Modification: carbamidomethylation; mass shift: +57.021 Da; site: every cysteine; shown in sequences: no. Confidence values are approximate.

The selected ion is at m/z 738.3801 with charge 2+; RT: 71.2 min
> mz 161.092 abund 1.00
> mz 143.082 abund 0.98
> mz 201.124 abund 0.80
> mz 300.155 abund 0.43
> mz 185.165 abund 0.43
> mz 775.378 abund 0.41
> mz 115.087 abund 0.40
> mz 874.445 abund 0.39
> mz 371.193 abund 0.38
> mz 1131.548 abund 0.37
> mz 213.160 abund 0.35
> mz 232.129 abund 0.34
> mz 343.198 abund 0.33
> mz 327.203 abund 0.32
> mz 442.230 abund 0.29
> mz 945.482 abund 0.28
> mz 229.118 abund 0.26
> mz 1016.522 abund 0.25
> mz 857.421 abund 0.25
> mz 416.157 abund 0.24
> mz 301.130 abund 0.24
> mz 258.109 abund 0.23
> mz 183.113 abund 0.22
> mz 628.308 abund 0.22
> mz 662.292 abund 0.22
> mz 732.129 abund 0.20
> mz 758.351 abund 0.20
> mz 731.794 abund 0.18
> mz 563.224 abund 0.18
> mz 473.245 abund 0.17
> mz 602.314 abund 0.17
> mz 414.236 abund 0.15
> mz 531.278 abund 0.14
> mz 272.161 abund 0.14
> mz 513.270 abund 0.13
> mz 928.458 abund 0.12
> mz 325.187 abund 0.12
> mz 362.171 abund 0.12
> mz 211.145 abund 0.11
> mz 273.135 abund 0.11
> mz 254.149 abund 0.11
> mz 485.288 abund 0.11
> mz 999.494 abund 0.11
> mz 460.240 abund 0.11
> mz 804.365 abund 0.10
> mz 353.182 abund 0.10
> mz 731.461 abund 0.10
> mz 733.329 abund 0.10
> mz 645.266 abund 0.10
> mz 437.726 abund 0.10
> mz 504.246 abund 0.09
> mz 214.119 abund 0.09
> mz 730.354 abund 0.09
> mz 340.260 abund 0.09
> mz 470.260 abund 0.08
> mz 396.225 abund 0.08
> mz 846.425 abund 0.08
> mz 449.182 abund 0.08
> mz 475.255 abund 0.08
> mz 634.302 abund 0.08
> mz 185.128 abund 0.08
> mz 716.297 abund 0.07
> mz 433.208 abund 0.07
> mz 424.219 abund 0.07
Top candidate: LVNWDFVAAN[Deamidated]LAAA
Confidence in the match: 0.99
Runners-up: none
Formula: C69H102N16O20
Calculated mass: 1474.7456 Da
Precursor mass error: +0.0 ppm
Cleavages seen: 10 of 13
Protein: Superoxide dismutase [Fe] (sodB, P77968)
Protein positions: 186-199
Organism: Synechocystis sp.
Measured neutral mass: 1474.746 Da
Interpreted peaks:
161.092	y2+
232.129	y3+
460.240	y5+
531.278	y6+
602.314	y7+
213.160	b2+
327.203	b3+
628.308	b5+
775.378	b6+
874.445	b7+
945.482	b8+
1016.522	b9+
1131.548	b10+
143.082	y2-H2O+
214.119	y3-H2O+
758.351	b6-NH3+
857.421	b7-NH3+
928.458	b8-NH3+
999.494	b9-NH3+
185.165	a2+
258.109	internal AAN[Deamidated]
300.155	internal AN[Deamidated]L
362.171	internal DFV
371.193	internal AAN[Deamidated]L
416.157	internal NWD
433.208	internal DFVA
449.182	internal WDF
563.224	internal NWDF

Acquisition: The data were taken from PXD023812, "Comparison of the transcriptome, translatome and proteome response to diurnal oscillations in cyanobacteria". Sampled organism(s): Synechocystis sp. PCC 6803 substr. GT-I. Conditions of this sample: strain: PCC 6803 substrain GT-I; material: cells; medium: BG-11; setting: turbidostat photobioreactor, artificial day-night light regime, 7% CO2. Protease for the digest: trypsin. The peptide ions were fragmented by HCD; the mass spectrometer was Q Exactive HF.